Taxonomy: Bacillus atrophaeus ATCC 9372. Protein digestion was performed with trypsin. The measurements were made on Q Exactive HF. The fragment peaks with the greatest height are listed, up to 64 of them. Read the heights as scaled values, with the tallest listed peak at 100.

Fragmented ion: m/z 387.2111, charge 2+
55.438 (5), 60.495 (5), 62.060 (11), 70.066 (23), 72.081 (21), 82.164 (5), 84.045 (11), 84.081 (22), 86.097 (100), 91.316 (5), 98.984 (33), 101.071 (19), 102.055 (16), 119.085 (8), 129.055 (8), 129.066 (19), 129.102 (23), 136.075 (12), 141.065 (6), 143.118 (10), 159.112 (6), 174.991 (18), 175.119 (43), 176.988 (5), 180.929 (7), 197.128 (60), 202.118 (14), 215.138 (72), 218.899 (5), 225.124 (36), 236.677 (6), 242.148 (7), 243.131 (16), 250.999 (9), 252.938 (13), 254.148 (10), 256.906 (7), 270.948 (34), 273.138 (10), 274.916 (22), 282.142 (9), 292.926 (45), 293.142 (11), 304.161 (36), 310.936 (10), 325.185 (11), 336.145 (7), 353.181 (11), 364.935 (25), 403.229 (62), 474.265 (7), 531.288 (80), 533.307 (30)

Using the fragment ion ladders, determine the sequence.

The precursor has m/z 387.2111 and charge 2+, which gives a neutral mass of 772.408 Da.

The y ions, taken from the C-terminus, build up from water plus a proton (19.018):
y1 175.119: +156.101 = R
y2 304.161: +129.042 = E
y3 403.229: +99.068 = V
y4 474.265: +71.036 = A
y5 531.288: +57.023 = G
Between the last y ion and the whole peptide (MH+): 242.13 = a gap that fits E + L/I, or K + N (order open)

So far the sequence reads <gap 242.13>GAVER, with masses in place of the unread parts.

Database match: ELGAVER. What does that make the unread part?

Gap 242.13 -> EL (242.127)
Its calculated mass is 772.408 Da, and the precursor gives 772.408.

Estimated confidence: 99%
Assigned peaks: {"72.08": "V immonium", "84.05": "E-H2O immonium", "86.10": "L/I immonium", "101.07": "internal GA-CO", "102.06": "a1", "129.07": "internal GA", "175.12": "y1", "215.14": "a2", "225.12": "b2-H2O", "242.15": "internal LGA", "243.13": "b2", "282.14": "b3-H2O", "304.16": "y2", "353.18": "b4-H2O", "403.23": "y3", "474.27": "y4", "531.29": "y5"}